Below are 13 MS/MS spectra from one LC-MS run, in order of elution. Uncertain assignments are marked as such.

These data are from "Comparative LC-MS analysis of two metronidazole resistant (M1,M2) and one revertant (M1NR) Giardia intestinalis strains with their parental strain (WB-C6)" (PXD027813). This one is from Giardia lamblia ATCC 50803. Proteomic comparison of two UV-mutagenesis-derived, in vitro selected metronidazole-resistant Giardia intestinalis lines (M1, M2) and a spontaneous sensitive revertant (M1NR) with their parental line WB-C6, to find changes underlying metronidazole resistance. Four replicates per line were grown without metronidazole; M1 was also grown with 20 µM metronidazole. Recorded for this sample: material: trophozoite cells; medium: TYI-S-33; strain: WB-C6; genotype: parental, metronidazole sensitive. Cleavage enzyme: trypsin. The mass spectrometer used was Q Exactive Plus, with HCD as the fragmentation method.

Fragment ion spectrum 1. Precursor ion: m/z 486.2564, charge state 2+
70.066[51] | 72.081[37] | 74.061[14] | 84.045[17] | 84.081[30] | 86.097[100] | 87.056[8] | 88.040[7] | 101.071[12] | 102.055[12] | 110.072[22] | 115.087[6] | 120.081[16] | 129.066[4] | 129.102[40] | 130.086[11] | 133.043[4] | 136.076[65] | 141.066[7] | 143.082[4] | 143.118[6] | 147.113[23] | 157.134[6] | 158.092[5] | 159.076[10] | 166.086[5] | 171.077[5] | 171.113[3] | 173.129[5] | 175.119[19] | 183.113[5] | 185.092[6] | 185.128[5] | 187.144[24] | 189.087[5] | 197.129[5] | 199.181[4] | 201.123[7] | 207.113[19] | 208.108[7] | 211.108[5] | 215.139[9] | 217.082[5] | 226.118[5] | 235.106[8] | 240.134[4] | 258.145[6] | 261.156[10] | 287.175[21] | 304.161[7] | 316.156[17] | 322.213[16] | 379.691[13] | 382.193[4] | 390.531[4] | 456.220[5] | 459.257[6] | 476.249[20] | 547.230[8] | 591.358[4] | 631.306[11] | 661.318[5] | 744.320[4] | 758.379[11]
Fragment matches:
175.119,y1 +R
304.161,y2 +E
631.306,y5 +PTE
316.156,y5(2+)
226.118,b2 +QP
158.092,y1-NH3
208.108,b2-H2O
101.071,a1
476.249,parent-H2O(2+)
70.066,imm P
74.061,imm T
84.045,imm E-H2O
86.097,imm L/I
102.055,imm E
Proposed peptide: QPLPTEER at M+2
Estimated confidence: 0.50
Neutral mass: 970.498 Da (M+2 peak)

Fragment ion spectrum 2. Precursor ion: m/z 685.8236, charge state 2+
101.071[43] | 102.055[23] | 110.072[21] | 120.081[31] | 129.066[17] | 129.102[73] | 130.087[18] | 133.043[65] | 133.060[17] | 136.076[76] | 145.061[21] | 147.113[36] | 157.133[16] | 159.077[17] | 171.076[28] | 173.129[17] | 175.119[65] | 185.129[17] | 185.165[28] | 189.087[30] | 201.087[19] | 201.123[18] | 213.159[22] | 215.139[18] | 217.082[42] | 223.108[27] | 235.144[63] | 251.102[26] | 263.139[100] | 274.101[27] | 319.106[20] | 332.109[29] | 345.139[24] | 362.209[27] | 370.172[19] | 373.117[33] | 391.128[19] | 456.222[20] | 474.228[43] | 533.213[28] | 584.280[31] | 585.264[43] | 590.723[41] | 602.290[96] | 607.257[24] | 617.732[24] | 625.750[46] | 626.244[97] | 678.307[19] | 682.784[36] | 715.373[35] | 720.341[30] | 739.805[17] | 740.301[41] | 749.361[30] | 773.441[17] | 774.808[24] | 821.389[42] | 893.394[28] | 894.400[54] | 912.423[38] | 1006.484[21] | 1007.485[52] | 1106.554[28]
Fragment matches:
147.113,y1 +K
749.361,y7
912.423,y8 +Y
145.061,b2 +SG
274.101,b3 +E
345.139,b4 +A
129.102,y1-H2O
130.087,y1-NH3
101.071,imm Q
102.055,imm E
136.076,imm Y
Proposed peptide: SGEALYSAQMANK at M+1
Estimated confidence: 0.75
Neutral mass: 1369.633 Da (M+1 peak)

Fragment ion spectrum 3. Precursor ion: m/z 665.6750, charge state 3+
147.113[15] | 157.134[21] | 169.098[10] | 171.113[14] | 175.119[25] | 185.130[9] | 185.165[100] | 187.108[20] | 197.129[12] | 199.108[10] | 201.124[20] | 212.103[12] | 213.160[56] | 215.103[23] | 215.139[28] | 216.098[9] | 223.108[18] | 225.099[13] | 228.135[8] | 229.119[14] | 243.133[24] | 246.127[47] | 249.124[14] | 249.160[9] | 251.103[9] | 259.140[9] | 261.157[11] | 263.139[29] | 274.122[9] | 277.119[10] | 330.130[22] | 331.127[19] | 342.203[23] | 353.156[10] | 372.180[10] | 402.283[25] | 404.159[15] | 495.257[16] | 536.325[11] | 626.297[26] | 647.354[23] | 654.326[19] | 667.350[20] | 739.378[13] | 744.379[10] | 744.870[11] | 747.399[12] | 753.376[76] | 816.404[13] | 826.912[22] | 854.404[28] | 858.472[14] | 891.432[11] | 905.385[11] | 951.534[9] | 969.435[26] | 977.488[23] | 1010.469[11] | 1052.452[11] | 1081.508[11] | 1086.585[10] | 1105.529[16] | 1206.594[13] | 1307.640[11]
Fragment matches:
147.113,y1 +K
402.283,y3 +VR
747.399,y6 +TED
977.488,y8 +TE
1206.594,y10 +TQ
1307.640,y11 +T
654.326,y11(2+)
753.376,y13(2+) +PT
826.912,y14(2+) +F
891.432,y15(2+) +E
213.160,b2 +LV
342.203,b3 +E
744.870,y13-NH3(2+)
185.165,a2
Proposed peptide: LVEFPTTTQTETEDVRK at M+1
Estimated confidence: 0.99
Mods: none
Calculated mass: 1993.0004 Da
Backbone bonds with an ion: 9 of 16
Source protein: Uncharacterized protein (GL50803_007207, A8BBV1)
Residues: 197-213
Protein's organism: Giardia intestinalis
Neutral mass: 1994.003 Da (M+1 peak)
Order taken from the database: L1-V2, P5-T6, T8-Q9, T10-E11, T12-D14, V15-R16

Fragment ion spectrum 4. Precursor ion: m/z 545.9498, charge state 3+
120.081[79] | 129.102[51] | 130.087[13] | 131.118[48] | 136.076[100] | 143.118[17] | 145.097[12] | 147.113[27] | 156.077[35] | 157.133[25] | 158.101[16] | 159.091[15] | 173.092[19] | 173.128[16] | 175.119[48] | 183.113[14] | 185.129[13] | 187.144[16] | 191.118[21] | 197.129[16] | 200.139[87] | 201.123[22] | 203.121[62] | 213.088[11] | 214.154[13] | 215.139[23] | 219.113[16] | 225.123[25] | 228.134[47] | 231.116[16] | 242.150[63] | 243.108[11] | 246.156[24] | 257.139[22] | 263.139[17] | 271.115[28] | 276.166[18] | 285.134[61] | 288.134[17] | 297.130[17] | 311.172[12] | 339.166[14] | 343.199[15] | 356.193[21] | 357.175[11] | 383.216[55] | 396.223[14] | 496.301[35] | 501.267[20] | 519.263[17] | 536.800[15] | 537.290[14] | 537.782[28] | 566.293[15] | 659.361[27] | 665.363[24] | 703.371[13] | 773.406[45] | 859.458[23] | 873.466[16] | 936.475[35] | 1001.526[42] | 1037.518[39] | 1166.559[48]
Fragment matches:
175.119,y1 +R
246.156,y2 +A
383.216,y3 +H
496.301,y4 +I
659.361,y5 +Y
773.406,y6 +N
936.475,y7 +Y
1037.518,y8 +T
519.263,y8(2+)
1166.559,y9 +E
242.150,b2 +IQ
356.193,b3 +N
225.123,b2-NH3
339.166,b3-NH3
214.154,a2
357.175,NIE internal
136.076,imm Y
Proposed peptide: IQNIETYNYIHAR at M+1
Estimated confidence: 0.99
Mods: none
Calculated mass: 1633.8213 Da
Backbone bonds with an ion: 11 of 12
Source protein: Leucine-rich repeat protein 1 virus receptor protein (GL50803_005795, A8BGG4)
Residues: 404-416
Protein's organism: Giardia intestinalis
Neutral mass: 1634.828 Da (M+1 peak)
Order taken from the database: I1-Q2

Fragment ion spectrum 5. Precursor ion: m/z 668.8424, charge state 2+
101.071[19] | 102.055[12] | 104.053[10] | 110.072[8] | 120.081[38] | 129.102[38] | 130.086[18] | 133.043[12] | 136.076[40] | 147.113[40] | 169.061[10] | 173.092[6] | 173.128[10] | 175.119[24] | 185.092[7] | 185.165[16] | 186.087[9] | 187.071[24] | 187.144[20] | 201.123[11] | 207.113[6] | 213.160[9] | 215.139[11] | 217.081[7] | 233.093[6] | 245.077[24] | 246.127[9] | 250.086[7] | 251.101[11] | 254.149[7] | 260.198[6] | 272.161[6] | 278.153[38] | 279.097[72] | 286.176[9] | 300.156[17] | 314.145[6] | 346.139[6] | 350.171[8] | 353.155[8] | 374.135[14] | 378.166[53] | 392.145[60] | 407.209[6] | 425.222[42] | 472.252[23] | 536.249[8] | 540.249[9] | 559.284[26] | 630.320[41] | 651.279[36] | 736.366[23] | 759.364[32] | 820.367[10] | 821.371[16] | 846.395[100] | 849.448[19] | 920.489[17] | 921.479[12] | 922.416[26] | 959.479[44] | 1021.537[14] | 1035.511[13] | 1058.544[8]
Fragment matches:
175.119,y1 +R
407.209,y3 +TM
536.249,y4 +E
736.366,y6 +SI
849.448,y7 +L
425.222,y7(2+)
920.489,y8 +A
1021.537,y9 +T
186.087,b2 +AN
314.145,b3 +Q
169.061,b2-NH3
101.071,imm Q
102.055,imm E
104.053,imm M
Proposed peptide: ANQTALSIETMR at M+2
Estimated confidence: 0.90
Mods: none
Calculated mass: 1333.6660 Da
Backbone bonds with an ion: 8 of 11
Source protein: Uncharacterized protein (GL50803_0011380, A8BGZ9)
Residues: 164-175
Protein's organism: Giardia intestinalis
Neutral mass: 1335.670 Da (M+2 peak)
Order taken from the database: A1-N2, S7-I8, T10-M11

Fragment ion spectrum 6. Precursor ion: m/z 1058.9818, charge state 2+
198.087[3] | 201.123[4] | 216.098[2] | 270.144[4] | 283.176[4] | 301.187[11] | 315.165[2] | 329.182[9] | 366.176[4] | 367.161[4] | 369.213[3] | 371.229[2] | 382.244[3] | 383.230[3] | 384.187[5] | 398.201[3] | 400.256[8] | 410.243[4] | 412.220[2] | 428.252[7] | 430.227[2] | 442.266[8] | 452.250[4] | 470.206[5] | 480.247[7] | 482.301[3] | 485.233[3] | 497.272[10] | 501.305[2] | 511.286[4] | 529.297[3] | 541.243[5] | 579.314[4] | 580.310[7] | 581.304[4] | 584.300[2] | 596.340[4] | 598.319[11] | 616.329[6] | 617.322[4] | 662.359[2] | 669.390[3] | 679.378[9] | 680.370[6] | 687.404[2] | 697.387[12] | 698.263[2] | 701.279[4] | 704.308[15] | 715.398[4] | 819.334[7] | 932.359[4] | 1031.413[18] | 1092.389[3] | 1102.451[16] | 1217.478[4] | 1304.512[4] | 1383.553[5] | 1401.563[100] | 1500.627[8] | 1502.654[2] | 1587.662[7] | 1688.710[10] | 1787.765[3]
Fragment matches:
470.206,y3 +C(+57.02)YK
541.243,y4 +A
704.308,y5 +Y
819.334,y6 +D
1031.413,y8 +PD
1102.451,y9 +A
1217.478,y10 +D
1304.512,y11 +S
1401.563,y12 +P
701.279,y12(2+)
1500.627,y13 +V
1587.662,y14 +S
1688.710,y15 +T
1787.765,y16 +V
216.098,b3 +GTG
329.182,b4 +I
428.252,b5 +V
529.297,b6 +T
616.329,b7 +S
715.398,b8 +V
1383.553,y12-H2O
198.087,b3-H2O
410.243,b5-H2O
511.286,b6-H2O
598.319,b7-H2O
697.387,b8-H2O
301.187,a4
400.256,a5
501.305,a6
687.404,a8
201.123,VT internal
371.229,TGIV internal
Proposed peptide: GTGIVTSVPSDAPDDYAC(+57.02)YK at M+1
Estimated confidence: 0.99
Mods: carbamidomethylation on C18
Calculated mass: 2114.9467 Da
Backbone bonds with an ion: 14 of 19
Source protein: leucine--tRNA ligase (GL50803_008621, A8BY54)
Residues: 430-449
Protein's organism: Giardia intestinalis
Neutral mass: 2115.949 Da (M+1 peak)
Order taken from the database: G1-G3, P13-D14, C18-K20

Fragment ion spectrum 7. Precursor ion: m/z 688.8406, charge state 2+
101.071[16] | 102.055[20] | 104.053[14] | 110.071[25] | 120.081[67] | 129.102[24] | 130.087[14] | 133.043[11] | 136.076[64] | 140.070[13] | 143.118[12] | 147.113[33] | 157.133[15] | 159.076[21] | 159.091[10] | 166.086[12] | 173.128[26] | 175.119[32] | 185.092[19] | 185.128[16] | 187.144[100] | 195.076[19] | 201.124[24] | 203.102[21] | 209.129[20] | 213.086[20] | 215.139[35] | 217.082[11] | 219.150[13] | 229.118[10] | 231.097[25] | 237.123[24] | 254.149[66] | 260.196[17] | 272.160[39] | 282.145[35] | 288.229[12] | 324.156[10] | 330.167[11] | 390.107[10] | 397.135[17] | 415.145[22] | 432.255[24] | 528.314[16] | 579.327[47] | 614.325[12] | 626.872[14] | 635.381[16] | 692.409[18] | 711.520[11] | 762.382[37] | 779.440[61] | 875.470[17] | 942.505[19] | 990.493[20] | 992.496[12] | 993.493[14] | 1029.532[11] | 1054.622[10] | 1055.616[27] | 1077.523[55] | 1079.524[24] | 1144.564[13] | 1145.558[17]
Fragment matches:
175.119,y1 +R
432.255,y4 +SAV
579.327,y5 +F
692.409,y6 +I
779.440,y7 +S
942.505,y8 +Y
1029.532,y9 +S
1144.564,y10 +D
231.097,b2 +ET
213.086,b2-H2O
415.145,b4-H2O
102.055,a1
203.102,a2
120.081,imm F
136.076,imm Y
1145.558,y10 isotope
Proposed peptide: ETDSYSIFSAVR at M+2
Estimated confidence: 0.90
Mods: none
Calculated mass: 1373.6463 Da
Backbone bonds with an ion: 8 of 11
Source protein: Kinase, NEK (GL50803_00102034, A8BJ55)
Residues: 17-28
Protein's organism: Giardia intestinalis
Neutral mass: 1375.667 Da (M+2 peak)
Order taken from the database: E1-T2, S9-V11

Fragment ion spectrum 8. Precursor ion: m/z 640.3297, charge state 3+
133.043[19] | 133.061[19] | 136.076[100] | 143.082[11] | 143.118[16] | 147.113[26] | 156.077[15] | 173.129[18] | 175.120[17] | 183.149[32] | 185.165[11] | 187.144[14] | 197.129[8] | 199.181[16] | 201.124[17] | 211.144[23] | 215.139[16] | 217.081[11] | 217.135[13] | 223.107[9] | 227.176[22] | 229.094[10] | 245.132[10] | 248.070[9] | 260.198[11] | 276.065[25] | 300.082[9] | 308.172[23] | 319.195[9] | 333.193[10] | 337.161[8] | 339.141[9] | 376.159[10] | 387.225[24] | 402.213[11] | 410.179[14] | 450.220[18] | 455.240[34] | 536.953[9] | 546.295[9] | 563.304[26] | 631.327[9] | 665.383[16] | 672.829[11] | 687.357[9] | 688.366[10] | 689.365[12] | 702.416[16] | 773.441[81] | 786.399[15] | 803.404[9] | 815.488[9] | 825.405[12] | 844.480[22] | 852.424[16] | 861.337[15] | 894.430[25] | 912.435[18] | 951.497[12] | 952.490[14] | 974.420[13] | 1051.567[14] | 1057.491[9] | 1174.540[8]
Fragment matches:
147.113,y1 +K
450.220,y4 +SSE
563.304,y5 +I
773.441,y7 +PI
387.225,y7(2+)
844.480,y8 +A
308.172,b2 +IH(+57.02)
455.240,b3 +F
665.383,b5 +PL
333.193,b5(2+)
825.405,b6 +C(+57.02)
912.435,b7 +S
894.430,b7-H2O
1057.491,b8-H2O
173.129,IS-CO internal
183.149,PL-CO internal
199.181,II-CO internal
201.124,IS internal
211.144,PL internal
217.081,SE internal
227.176,II internal
248.070,C(+57.02)S internal
133.043,imm C(cam)
136.076,imm Y
Proposed peptide: IH(+57.02)FPLC(+57.02)SYAPIISSEK
Estimated confidence: 0.40
Close rivals: (+57.02)-IHFPLC(+57.02)SYAPIISSEK, probability 0.30
Positional isomers that this scan does not fully resolve.
Neutral mass: 1917.967 Da

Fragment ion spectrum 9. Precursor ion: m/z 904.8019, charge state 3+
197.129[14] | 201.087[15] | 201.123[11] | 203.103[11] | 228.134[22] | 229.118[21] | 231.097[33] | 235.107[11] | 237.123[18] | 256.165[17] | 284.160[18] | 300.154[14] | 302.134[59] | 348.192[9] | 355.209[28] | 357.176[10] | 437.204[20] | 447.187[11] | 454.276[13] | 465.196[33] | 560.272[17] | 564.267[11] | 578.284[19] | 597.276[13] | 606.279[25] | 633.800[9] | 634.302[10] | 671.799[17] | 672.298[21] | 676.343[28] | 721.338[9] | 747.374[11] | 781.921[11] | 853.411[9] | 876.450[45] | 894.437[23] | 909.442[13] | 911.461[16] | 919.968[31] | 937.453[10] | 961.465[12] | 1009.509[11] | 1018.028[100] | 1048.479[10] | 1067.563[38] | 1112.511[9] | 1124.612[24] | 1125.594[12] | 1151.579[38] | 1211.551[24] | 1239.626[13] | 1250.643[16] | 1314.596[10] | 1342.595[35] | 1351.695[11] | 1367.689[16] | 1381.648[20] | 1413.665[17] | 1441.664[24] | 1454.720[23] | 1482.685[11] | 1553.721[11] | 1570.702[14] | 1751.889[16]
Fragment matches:
355.209,y3 +HAK
454.276,y4 +V
1124.612,y11
1239.626,y12 +D
1367.689,y14 +GA
1454.720,y15 +S
1751.889,y18 +PSL
876.450,y18(2+)
919.968,y19(2+) +S
1018.028,y21(2+) +PV
231.097,b2 +TE
302.134,b3 +A
465.196,b4 +Y
578.284,b5 +I
201.123,y2-NH3
911.461,y19-NH3(2+)
1009.509,y21-NH3(2+)
447.187,b4-H2O
560.272,b5-H2O
203.103,a2
437.204,a4
197.129,VP internal
201.087,EA internal
229.118,EV internal
235.107,AY internal
284.160,PVS internal
348.192,AYI internal
Proposed peptide: TEAYIVPVSPSLSGADGSEVNALVHAK at M+1
Estimated confidence: 0.99
Mods: none
Calculated mass: 2710.3814 Da
Backbone bonds with an ion: 13 of 26
Source protein: Macro domain-containing protein (GL50803_0014730, A8B9L0)
Residues: 141-167
Protein's organism: Giardia intestinalis
Neutral mass: 2711.384 Da (M+1 peak)
Order taken from the database: T1-E2, P7-V8, P10-L12, G14-A15, G17-L23, H25-K27

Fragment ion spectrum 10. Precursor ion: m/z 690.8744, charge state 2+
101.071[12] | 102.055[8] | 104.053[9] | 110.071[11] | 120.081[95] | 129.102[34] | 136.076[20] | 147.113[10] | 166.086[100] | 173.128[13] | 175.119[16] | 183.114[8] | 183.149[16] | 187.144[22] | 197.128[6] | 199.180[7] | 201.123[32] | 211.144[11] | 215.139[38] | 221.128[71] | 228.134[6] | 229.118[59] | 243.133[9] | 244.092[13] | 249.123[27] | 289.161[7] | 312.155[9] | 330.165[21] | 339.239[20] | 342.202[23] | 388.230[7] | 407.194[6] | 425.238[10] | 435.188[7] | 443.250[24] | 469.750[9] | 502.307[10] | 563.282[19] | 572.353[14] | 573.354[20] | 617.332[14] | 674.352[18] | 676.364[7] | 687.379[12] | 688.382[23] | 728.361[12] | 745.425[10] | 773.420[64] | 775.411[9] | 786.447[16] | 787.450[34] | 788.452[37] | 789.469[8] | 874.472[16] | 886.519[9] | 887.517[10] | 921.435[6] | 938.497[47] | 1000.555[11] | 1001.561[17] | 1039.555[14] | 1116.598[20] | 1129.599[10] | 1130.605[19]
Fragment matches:
166.086,y1 +F
728.361,y6
938.497,y8 +PL
469.750,y8(2+)
1039.555,y9 +T
229.118,b2 +ID
342.202,b3 +I
443.250,b4 +T
1116.598,b10
425.238,b4-H2O
201.123,a2
312.155,DIT-H2O internal
330.165,DIT internal
339.239,PLK internal
407.194,KYD internal
435.188,YDGV internal
617.332,PLKYD internal
674.352,PLKYDG internal
120.081,imm F
136.076,imm Y
Proposed peptide: IDITPLKYDGVF
Estimated confidence: 0.99
Mods: none
Calculated mass: 1379.7337 Da
Backbone bonds with an ion: 6 of 11
Source protein: Ribosomal protein L21 (GL50803_0015520, A8B2Q4)
Residues: 148-159
Protein's organism: Giardia intestinalis
Neutral mass: 1379.734 Da
Order taken from the database: I1-D2, P5-L6, K7-G10

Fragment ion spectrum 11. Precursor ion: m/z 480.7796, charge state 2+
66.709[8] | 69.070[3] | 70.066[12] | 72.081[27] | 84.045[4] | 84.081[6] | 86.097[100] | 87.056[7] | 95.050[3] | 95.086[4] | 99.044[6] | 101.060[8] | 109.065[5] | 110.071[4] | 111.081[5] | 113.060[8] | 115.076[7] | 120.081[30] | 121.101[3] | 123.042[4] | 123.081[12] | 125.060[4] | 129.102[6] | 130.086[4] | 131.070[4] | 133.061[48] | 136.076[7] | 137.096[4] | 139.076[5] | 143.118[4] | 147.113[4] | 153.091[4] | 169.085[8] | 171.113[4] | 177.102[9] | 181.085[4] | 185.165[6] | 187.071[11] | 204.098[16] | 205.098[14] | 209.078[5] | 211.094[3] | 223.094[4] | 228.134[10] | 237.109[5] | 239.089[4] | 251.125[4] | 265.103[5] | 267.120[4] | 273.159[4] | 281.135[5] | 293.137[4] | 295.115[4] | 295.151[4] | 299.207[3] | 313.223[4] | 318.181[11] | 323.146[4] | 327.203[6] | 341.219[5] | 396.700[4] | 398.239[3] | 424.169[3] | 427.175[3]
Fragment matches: none made
Proposed peptide: no reliable match
Neutral mass: 959.545 Da

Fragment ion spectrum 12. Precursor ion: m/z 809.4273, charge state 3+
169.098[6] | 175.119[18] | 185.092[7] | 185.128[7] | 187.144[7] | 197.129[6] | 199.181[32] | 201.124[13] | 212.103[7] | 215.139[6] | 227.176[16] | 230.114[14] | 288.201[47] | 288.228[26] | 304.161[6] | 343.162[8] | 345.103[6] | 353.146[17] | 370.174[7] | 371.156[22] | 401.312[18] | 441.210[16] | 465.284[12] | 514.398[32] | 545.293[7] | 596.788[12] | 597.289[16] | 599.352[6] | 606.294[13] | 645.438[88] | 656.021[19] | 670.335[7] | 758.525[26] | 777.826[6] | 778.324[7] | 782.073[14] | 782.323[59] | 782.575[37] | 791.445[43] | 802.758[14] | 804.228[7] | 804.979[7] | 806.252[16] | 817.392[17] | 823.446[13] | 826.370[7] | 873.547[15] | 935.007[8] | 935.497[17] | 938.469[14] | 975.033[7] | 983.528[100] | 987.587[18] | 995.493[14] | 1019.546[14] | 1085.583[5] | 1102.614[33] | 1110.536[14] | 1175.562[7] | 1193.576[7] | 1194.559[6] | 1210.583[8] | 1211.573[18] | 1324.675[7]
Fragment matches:
175.119,y1 +R
288.201,y2 +L
817.392,y7
935.007,y17(2+)
983.528,y18(2+) +P
230.114,b2 +QT
975.033,y18-NH3(2+)
212.103,b2-H2O
370.174,b4-H2O
371.156,b4-NH3
441.210,b5-H2O
802.758,parent-H2O(3+)
Proposed peptide: QTSAAPPASVVDELLKDEVADLR at M+2
Estimated confidence: 0.90
Mods: none
Calculated mass: 2423.2544 Da
Backbone bonds with an ion: 6 of 22
Source protein: Uncharacterized protein (GL50803_0086761, A8BIY8)
Residues: 491-513
Protein's organism: Giardia intestinalis
Neutral mass: 2425.260 Da (M+2 peak)
Order taken from the database: Q1-T2, S3-A5, P7-K16, D17-D21

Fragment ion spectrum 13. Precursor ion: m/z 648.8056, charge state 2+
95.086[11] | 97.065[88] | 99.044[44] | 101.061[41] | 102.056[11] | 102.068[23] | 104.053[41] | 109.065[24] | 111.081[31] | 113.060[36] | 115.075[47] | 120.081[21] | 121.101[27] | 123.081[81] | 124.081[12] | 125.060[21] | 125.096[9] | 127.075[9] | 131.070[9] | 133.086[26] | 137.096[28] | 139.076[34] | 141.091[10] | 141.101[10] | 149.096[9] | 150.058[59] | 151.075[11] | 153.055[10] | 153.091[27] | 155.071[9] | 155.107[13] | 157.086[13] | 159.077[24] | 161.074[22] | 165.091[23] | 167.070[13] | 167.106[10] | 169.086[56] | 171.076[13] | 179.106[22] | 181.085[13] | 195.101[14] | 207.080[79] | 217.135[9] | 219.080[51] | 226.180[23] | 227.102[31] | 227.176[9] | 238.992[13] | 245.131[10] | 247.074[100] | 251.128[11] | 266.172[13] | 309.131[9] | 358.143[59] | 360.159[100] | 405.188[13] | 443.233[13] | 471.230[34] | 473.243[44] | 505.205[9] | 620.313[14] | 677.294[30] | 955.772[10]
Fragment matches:
150.058,y1 +M
207.080,y2 +G
677.294,y6
247.074,b2 +DM
360.159,b3 +I
473.243,b4 +I
620.313,b5 +F
219.080,a2
358.143,PEM internal
471.230,PEMI internal
102.056,imm E
104.053,imm M
120.081,imm F
Proposed peptide: DMIIFPEMIGM
Estimated confidence: 0.99
Mods: none
Calculated mass: 1295.5964 Da
Backbone bonds with an ion: 6 of 10
Source protein: Ribosomal protein S15 (GL50803_0015260, A8BBP3)
Residues: 82-92
Protein's organism: Giardia intestinalis
Neutral mass: 1295.597 Da
Order taken from the database: D1-M2, P6-I9